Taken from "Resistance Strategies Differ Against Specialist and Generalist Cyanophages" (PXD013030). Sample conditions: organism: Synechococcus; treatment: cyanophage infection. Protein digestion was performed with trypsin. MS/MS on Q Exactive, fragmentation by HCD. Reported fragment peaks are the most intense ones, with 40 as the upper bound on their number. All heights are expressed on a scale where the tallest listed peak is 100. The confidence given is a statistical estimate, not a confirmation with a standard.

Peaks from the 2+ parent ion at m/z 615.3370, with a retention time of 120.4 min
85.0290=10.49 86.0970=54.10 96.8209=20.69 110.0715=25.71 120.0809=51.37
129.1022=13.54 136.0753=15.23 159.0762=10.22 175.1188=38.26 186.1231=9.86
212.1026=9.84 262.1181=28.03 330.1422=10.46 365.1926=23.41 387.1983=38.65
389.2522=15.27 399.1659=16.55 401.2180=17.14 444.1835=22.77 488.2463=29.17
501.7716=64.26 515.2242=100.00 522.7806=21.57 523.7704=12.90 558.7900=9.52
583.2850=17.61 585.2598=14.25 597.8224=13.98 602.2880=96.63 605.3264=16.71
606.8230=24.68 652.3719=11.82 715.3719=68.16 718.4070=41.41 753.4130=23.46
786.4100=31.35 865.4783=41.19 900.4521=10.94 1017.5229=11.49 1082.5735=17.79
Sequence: LNHFLTDITR
Estimated confidence: firm
Mods: none | Calculated mass: 1228.6564 Da | Mass error: +2.5 ppm | Intensity explained: 37% | Bonds covered: 7 of 9 | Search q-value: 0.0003 | Order not shown by the fragments: T6-D7, I8-T9
Fragment annotation:
85.0290=10.49[unassigned] 86.0970=54.10[immonium L/I] 96.8209=20.69[unassigned] 110.0715=25.71[immonium H] 120.0809=51.37[immonium F]
129.1022=13.54[unassigned] 136.0753=15.23[unassigned] 159.0762=10.22[unassigned] 175.1188=38.26[y1] 186.1231=9.86[unassigned]
212.1026=9.84[unassigned] 262.1181=28.03[unassigned] 330.1422=10.46[unassigned] 365.1926=23.41[b3] 387.1983=38.65[unassigned]
389.2522=15.27[y3] 399.1659=16.55[unassigned] 401.2180=17.14[unassigned] 444.1835=22.77[unassigned] 488.2463=29.17[unassigned]
501.7716=64.26[y8++] 515.2242=100.00[unassigned] 522.7806=21.57[unassigned] 523.7704=12.90[unassigned] 558.7900=9.52[y9++]
583.2850=17.61[unassigned] 585.2598=14.25[unassigned] 597.8224=13.98[unassigned] 602.2880=96.63[unassigned] 605.3264=16.71[y5]
606.8230=24.68[precursor-NH3++] 652.3719=11.82[unassigned] 715.3719=68.16[unassigned] 718.4070=41.41[y6] 753.4130=23.46[unassigned]
786.4100=31.35[unassigned] 865.4783=41.19[y7] 900.4521=10.94[unassigned] 1017.5229=11.49[unassigned] 1082.5735=17.79[unassigned]